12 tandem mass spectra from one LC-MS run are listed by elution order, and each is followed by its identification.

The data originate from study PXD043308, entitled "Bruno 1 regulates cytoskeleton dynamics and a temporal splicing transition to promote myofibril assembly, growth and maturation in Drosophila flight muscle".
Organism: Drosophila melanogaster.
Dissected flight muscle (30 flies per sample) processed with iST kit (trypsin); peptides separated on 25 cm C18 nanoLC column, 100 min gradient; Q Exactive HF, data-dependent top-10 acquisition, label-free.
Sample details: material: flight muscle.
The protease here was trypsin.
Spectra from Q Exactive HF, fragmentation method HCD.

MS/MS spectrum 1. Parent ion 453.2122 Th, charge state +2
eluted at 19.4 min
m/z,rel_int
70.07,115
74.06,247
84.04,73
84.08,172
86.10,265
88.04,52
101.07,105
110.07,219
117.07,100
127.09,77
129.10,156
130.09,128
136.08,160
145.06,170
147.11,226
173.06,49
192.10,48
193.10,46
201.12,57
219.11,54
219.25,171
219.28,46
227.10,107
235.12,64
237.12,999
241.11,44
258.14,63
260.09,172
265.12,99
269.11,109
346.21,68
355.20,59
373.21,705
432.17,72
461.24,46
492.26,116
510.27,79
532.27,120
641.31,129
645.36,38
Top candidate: TYMHPEK
Match confidence: secure
Not ruled out: -
Theoretical neutral mass: 904.4113 Da
Organism: Drosophila melanogaster
Order not shown by the fragments: T1-Y2, P5-E6
Peaks accounted for:
70.07  imm. P
74.06  a1
84.04  imm. E-H2O
84.08  imm. K-NH3
110.07  imm. H
129.10  y1-H2O
130.09  y1-NH3
136.08  imm. Y
147.11  y1
227.10  internal-PE
235.12  internal-HP
237.12  a2
241.11  internal-MH-CO
258.14  y2-H2O
265.12  b2
269.11  internal-MH
355.20  y3-H2O
373.21  y3
432.17  internal-YMH
492.26  y4-H2O
510.27  y4
641.31  y5

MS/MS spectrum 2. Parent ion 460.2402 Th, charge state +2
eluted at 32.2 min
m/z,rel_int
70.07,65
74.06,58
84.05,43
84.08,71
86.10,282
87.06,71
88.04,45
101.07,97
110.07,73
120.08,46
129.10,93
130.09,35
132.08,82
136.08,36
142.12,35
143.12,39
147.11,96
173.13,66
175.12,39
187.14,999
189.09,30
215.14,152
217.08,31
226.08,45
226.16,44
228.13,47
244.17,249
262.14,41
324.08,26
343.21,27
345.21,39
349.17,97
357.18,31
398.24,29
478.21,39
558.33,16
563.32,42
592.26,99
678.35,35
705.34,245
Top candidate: TILNESDK
Match confidence: secure
Not ruled out: -
Theoretical neutral mass: 918.4658 Da
Organism: Drosophila melanogaster
Order not shown by the fragments: T1-I2
Peaks accounted for:
74.06  a1
84.05  imm. E-H2O
84.08  imm. K-NH3
86.10  imm. L/I
87.06  imm. N
88.04  imm. D
129.10  y1-H2O
130.09  y1-NH3
147.11  y1
187.14  a2
189.09  internal-ES-CO
215.14  b2
217.08  internal-ES
228.13  internal-LN
262.14  y2
349.17  y3
357.18  internal-LNE
478.21  y4
592.26  y5
705.34  y6

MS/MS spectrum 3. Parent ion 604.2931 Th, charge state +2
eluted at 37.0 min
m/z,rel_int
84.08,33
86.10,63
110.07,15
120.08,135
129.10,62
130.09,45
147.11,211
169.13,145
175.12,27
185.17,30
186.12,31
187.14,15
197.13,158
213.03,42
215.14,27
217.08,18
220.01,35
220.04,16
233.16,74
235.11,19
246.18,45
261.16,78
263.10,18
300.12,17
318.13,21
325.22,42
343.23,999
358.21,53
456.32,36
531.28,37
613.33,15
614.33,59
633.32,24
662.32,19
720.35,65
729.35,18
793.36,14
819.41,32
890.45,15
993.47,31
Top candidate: TDTAVSGGALC[Carbamidomethyl]R
Match confidence: probable
Not ruled out: -
Theoretical neutral mass: 1206.5663 Da
Organism: Drosophila melanogaster
Order not shown by the fragments: T1-D2, G7-C11
Peaks accounted for:
86.10  imm. L/I
175.12  y1
217.08  b2
300.12  b3-H2O
318.13  b3
633.32  y6
720.35  y7
819.41  y8
890.45  y9

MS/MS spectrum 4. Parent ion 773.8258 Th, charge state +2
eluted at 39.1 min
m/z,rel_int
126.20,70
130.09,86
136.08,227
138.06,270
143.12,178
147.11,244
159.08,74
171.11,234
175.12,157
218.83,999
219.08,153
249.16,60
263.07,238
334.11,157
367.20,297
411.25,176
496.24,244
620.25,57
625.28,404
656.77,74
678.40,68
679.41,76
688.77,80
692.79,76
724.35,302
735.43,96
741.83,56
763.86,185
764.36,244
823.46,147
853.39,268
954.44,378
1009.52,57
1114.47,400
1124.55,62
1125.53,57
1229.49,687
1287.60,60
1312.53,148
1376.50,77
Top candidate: VAM[Oxidation]DC[Carbamidomethyl]TEVEEGYK
Match confidence: secure
Not ruled out: -
Theoretical neutral mass: 1545.6327 Da
Order not shown by the fragments: V1-A2, G11-Y12
Peaks accounted for:
130.09  y1-NH3
136.08  imm. Y
143.12  a2
147.11  y1
171.11  b2
219.08  internal-AM[Oxidation]
263.07  internal-M[Oxidation]D
334.11  internal-AM[Oxidation]D
367.20  y3
496.24  y4
625.28  y5
656.77  y11-CH4SO++
688.77  y11++
724.35  y6
741.83  p-CH4SO++
853.39  y7
954.44  y8
1114.47  y9
1229.49  y10
1312.53  y11-CH4SO

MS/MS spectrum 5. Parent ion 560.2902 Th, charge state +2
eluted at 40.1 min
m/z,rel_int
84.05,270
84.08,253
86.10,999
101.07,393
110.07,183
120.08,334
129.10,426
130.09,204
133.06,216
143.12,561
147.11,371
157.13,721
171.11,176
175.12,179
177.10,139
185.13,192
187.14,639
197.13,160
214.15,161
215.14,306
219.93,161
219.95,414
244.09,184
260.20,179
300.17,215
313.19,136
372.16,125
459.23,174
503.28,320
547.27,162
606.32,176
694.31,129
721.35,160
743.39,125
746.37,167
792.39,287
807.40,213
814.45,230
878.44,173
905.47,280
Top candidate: ALQLM[Oxidation]AEAEK
Match confidence: secure
Not ruled out: -
Theoretical neutral mass: 1118.5642 Da
Organism: Drosophila melanogaster
Order not shown by the fragments: A1-L2, A6-E9
Peaks accounted for:
84.05  imm. E-H2O
84.08  imm. K-NH3
86.10  imm. L/I
101.07  imm. Q
129.10  y1-H2O
130.09  y1-NH3
147.11  y1
157.13  a2
185.13  b2
313.19  b3
459.23  y8-H2O++
547.27  y5
694.31  y6
743.39  y7-CH4SO
807.40  y7

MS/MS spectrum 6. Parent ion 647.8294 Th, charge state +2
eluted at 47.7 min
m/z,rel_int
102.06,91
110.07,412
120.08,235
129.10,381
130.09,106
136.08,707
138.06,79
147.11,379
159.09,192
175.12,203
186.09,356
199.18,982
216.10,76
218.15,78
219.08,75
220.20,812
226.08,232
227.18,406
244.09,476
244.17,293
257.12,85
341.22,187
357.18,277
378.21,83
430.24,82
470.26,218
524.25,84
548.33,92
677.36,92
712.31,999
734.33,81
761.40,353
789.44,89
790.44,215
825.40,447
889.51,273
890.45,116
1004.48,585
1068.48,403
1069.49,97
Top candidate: LINEIGMTM[Oxidation]TR
Match confidence: probable
Not ruled out: LINEIGM[Oxidation]TMTR - outside chance
The fragments leave the site open.
Theoretical neutral mass: 1293.6421 Da
Organism: Drosophila melanogaster
Order not shown by the fragments: G6-M7, T8-T10
Peaks accounted for, taking the likeliest candidate:
102.06  imm. E
175.12  y1
199.18  a2
227.18  b2
341.22  b3
357.18  internal-INE
470.26  b4
524.25  y4
712.31  y6
761.40  y7-CH4SO
825.40  y7
890.45  y8-CH4SO
1004.48  y9-CH4SO
1068.48  y9

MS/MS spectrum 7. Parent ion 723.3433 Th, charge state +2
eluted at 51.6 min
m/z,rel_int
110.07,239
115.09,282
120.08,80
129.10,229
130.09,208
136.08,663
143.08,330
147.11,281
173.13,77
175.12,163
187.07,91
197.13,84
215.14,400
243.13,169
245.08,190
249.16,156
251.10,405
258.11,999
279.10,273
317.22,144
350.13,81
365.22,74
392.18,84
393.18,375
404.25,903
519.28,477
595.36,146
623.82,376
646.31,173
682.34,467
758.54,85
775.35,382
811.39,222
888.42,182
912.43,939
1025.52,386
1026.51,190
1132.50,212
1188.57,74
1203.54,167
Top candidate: ELADEIEEVNER
Match confidence: probable
Not ruled out: -
Theoretical neutral mass: 1444.6682 Da
Organism: Drosophila melanogaster
Order not shown by the fragments: E1-L2, D4-I6, E8-E11
Peaks accounted for:
175.12  y1
215.14  a2
243.13  b2
646.31  y5
775.35  y6
1132.50  y9
1203.54  y10

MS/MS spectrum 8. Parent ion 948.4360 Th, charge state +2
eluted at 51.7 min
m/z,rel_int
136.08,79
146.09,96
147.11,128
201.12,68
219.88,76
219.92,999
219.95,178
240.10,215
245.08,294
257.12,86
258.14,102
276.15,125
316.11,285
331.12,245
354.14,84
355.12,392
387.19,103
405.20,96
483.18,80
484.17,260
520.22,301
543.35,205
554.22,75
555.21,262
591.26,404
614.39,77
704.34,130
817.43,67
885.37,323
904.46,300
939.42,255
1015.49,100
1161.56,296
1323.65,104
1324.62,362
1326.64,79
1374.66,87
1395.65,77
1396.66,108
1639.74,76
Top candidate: QQDEAYEQSLLADEEK
Match confidence: probable
Not ruled out: -
Theoretical neutral mass: 1894.8432 Da
Organism: Drosophila melanogaster
Order not shown by the fragments: D3-E4, E7-Q8
Peaks accounted for:
136.08  imm. Y
147.11  y1
201.12  internal-SL
240.10  b2-NH3
245.08  internal-DE
257.12  b2
258.14  y2-H2O
276.15  y2
316.11  internal-DEA
354.14  b3-H2O
355.12  b3-NH3
387.19  y3-H2O
405.20  y3
483.18  b4-H2O
484.17  b4-NH3
520.22  y4
554.22  b5-H2O
555.21  b5-NH3
591.26  y5
704.34  y6
817.43  y7
904.46  y8
939.42  p-H2O++
1015.49  y9-NH3
1161.56  y10
1324.62  y11
1395.65  y12
1396.66  y12 isotope
1639.74  y14

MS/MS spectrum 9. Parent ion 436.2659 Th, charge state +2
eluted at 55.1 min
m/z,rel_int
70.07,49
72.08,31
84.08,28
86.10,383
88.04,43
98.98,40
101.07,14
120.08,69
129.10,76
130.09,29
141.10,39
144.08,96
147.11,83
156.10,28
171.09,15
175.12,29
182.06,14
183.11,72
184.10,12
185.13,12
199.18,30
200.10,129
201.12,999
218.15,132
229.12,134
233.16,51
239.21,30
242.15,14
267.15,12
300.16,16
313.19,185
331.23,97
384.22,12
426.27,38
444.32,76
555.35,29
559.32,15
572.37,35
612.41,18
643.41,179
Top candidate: DLAQLIAK
Match confidence: secure
Not ruled out: -
Theoretical neutral mass: 870.5175 Da
Organism: Drosophila melanogaster
Order not shown by the fragments: D1-L2
Peaks accounted for:
84.08  imm. K-NH3
86.10  imm. L/I
88.04  a1
101.07  imm. Q
129.10  y1-H2O
130.09  y1-NH3
147.11  y1
185.13  internal-LA
200.10  internal-AQ
201.12  a2
218.15  y2
229.12  b2
242.15  internal-QL
300.16  b3
313.19  internal-LAQ
331.23  y3
426.27  internal-LAQL
444.32  y4
555.35  y5-NH3
572.37  y5
643.41  y6

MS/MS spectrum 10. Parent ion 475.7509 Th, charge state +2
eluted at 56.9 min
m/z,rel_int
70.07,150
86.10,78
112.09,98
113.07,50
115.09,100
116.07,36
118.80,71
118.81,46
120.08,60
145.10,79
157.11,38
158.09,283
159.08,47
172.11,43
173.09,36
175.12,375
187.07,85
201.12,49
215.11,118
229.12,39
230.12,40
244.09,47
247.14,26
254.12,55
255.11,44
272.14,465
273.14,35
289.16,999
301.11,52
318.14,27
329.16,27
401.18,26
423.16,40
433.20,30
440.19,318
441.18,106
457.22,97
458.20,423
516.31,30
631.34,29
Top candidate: TAFDLLDR
Match confidence: secure
Not ruled out: -
Theoretical neutral mass: 949.4869 Da
Order not shown by the fragments: T1-A2, L5-D7
Peaks accounted for:
86.10  imm. L/I
112.09  imm. R-NH3
120.08  imm. F
145.10  a2
157.11  y1-H2O
158.09  y1-NH3
173.09  b2
175.12  y1
272.14  y2-H2O
516.31  y4
631.34  y5

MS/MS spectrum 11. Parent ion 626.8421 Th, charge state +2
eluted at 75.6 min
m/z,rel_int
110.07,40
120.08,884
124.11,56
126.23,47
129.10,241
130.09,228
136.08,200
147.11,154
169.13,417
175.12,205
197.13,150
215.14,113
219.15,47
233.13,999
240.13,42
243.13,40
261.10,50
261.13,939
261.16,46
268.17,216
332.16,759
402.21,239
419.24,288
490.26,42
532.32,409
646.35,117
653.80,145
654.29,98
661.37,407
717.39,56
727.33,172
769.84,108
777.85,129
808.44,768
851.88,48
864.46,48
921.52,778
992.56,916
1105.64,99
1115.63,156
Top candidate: M[Oxidation]LALFELPFR
Match confidence: secure
Not ruled out: -
Theoretical neutral mass: 1251.6686 Da
Organism: Drosophila melanogaster
Order not shown by the fragments: P8-F9
Peaks accounted for:
120.08  imm. F
175.12  y1
197.13  b2-CH4SO
215.14  internal-EL-CO
233.13  a2
243.13  internal-EL
261.13  b2
268.17  b3-CH4SO
332.16  b3
402.21  y3-NH3
419.24  y3
532.32  y4
661.37  y5
808.44  y6
921.52  y7
992.56  y8
1105.64  y9

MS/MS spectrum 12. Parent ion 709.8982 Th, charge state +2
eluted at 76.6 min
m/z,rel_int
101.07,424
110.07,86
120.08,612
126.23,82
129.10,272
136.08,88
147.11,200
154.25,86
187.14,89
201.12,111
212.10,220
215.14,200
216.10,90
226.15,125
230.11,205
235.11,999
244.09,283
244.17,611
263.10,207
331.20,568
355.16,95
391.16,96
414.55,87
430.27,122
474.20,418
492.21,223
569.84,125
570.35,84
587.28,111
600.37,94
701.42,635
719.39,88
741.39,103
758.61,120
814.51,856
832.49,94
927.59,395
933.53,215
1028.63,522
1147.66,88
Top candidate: DFQTLITAVVSPK
Match confidence: secure
Not ruled out: -
Theoretical neutral mass: 1417.7817 Da
Organism: Drosophila melanogaster
Order not shown by the fragments: D1-F2, A8-V9
Peaks accounted for:
101.07  imm. Q
120.08  imm. F
129.10  y1-H2O
147.11  y1
187.14  internal-TL-CO
212.10  internal-QT-H2O
215.14  internal-TL
226.15  y2-H2O
230.11  internal-QT
235.11  a2
244.17  y2
263.10  b2
331.20  y3
391.16  b3
430.27  y4
474.20  b4-H2O
492.21  b4
569.84  y11-H2O++
587.28  b5-H2O
600.37  y6
701.42  y7
814.51  y8
927.59  y9
1028.63  y10